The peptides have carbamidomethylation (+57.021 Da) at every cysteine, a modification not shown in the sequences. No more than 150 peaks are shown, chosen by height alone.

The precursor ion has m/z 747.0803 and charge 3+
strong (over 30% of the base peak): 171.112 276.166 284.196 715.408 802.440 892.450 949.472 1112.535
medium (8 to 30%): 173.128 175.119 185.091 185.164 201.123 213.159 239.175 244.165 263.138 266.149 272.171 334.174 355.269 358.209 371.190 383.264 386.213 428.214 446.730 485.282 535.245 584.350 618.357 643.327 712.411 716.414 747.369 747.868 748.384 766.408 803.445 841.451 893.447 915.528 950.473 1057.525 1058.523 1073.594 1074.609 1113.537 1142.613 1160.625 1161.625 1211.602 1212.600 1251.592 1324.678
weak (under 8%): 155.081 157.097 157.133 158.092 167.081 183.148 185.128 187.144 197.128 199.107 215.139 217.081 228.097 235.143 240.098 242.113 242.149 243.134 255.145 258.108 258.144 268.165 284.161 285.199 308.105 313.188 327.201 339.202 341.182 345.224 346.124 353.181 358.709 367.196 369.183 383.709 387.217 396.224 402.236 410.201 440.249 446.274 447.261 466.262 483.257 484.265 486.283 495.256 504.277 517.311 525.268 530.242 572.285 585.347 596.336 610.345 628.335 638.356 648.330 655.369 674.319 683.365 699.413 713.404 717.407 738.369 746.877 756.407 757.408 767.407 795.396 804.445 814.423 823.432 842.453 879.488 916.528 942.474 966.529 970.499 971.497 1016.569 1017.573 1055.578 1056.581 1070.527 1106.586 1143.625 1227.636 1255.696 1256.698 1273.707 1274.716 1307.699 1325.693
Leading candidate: VTPSVSGPLQLSGTLSPTATGLR (near certain, 99%)
Chemical formula: C97H167N27O33
Precursor mass error: -1.3 ppm
Intensity explained: 30%
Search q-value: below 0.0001
Organism: Ruegeria pomeroyi
Fragment annotation:
175.12 y1
345.22 y3
446.27 y4
517.31 y5
618.36 y6
715.41 y7
358.21 y7 2+
802.44 y8
915.53 y9
1016.57 y10
1073.59 y11
1160.63 y12
1273.71 y13
201.12 b2
628.34 b7
966.53 b10
158.09 y1-NH3
1055.58 y11-H2O
1142.61 y12-H2O
1255.70 y13-H2O
367.20 b4-H2O
466.26 b5-H2O
173.13 a2
242.11 int SGP
258.14 int LSG
266.15 int PSV-H2O
268.17 int GPL
284.16 int PSV
339.20 int PLQ
341.18 int VSGP
371.19 int PSVS
396.22 int GPLQ
428.21 int PSVSG
525.27 int PSVSGP
596.34 int PLQLSG
358.71 y7 2+ isotope
716.41 y7 isotope
803.45 y8 isotope
804.45 y8 2nd isotope
916.53 y9 isotope
1017.57 y10 isotope
1056.58 y11-H2O isotope
1143.63 y12-H2O isotope
1161.63 y12 isotope
1256.70 y13-H2O isotope
1274.72 y13 isotope
Looks chimeric with: AVLVYGPFLSGDTR (2+), giving b2 171.11, y2 276.17, b3 284.20, b4 383.26, y5 535.25, y6 648.33, y7 795.40, y8 892.45, y9 949.47, y10 1112.54, y11 1211.60

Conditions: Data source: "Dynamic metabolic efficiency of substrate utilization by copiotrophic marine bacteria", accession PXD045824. The study covers Alteromonas macleodii and Ruegeria pomeroyi DSS-3. Two copiotrophic marine bacteria, Ruegeria pomeroyi DSS-3 and Alteromonas macleodii MIT1002, were grown in batch culture on glucose, acetate, or both at equal carbon equivalents. Growth, uptake, respiration and gene and protein expression were followed through the growth cycle to understand determinants of bacterial growth and carbon use efficiency. Proteomes of biological triplicates were measured by label-free LC-MS/MS. Experimental condition: strain: DSS-3; material: cells; medium: acetate. The digest was prepared with trypsin. Spectra were acquired on Orbitrap Fusion.